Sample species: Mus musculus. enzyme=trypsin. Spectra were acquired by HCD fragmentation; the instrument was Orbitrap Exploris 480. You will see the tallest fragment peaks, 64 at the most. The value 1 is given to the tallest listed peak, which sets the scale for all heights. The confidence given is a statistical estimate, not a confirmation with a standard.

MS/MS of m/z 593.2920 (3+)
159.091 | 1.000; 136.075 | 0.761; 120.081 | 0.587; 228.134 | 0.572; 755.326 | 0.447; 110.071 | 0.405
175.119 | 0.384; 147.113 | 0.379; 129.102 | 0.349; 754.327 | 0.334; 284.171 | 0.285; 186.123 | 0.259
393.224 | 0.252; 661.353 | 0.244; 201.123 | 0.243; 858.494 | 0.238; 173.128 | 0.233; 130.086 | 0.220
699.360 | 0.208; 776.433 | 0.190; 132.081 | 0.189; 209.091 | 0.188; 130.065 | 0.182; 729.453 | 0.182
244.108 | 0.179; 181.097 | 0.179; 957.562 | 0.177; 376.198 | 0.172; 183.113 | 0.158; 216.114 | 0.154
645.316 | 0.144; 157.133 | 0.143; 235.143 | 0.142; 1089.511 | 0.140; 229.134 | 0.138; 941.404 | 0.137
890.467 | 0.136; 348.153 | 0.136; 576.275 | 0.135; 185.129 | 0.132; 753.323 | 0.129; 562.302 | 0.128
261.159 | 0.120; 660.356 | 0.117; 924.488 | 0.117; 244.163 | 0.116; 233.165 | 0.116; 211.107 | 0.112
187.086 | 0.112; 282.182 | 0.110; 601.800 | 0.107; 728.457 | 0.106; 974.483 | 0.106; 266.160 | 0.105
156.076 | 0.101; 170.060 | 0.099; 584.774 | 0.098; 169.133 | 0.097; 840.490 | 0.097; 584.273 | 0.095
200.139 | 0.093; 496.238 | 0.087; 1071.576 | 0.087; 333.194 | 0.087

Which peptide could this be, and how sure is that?
EPVYSLDFQHGATWK
ID confidence: high

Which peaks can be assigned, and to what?
- 159.091: imm. W
- 136.075: imm. Y
- 120.081: imm. F
- 110.071: imm. H
- 147.113: y1
- 129.102: y1-H2O
- 130.086: y1-NH3
- 699.360: y6
- 209.091: b2-H2O
- 645.316: y11++
- 1089.511: y9
- 562.302: y5
- 601.800: y10++
- 974.483: y8
- 333.194: y2

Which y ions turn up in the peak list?
y1, y2, y5, y6, y8, y9, y10 and y11.